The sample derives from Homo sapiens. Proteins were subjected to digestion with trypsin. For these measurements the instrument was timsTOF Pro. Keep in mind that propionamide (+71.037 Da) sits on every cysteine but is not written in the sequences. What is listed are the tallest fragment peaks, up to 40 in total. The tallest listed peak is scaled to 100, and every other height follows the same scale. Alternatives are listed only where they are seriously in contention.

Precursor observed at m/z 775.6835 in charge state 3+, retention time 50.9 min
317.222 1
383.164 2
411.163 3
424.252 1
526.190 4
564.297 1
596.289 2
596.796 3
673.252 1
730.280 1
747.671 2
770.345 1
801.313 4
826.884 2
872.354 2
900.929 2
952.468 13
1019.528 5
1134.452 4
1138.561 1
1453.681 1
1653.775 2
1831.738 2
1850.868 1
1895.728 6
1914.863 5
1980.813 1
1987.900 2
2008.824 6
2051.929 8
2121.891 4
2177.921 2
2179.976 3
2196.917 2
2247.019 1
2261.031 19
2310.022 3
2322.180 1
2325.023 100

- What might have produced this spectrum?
  SGEHDFGAAFDGDGDRNM(ox)ILGK [confident, 99%]

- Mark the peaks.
  317.222 -> y3+, 411.163 -> b4+, 424.252 -> y7++, 526.190 -> b5+, 564.297 -> y11-CH4SO++, 596.289 -> y11++, 673.252 -> b6+, 730.280 -> b7+, 801.313 -> b8+, 826.884 -> y16++, 872.354 -> b9+, 1019.528 -> y9+, 1134.452 -> b11+, 1453.681 -> y13+, 1831.738 -> b18-CH4SO+, 1850.868 -> y18-CH4SO+, 1895.728 -> b18+, 1914.863 -> y18+, 1980.813 -> a19+, 2008.824 -> b19+, 2051.929 -> y19+, 2121.891 -> b20+, 2325.023 -> parent+

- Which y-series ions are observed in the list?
  y3, y7, y9, y11, y13, y16, y18 and y19.

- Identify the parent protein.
  Phosphoglucomutase-1 (PGM1, P36871), residues 278 to 299.

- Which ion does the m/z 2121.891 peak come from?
  For m/z 2121.891, the assignment is b20+: the first 20 residues (SGEHDFGAAFDGDGDRNMIL), charge 1+.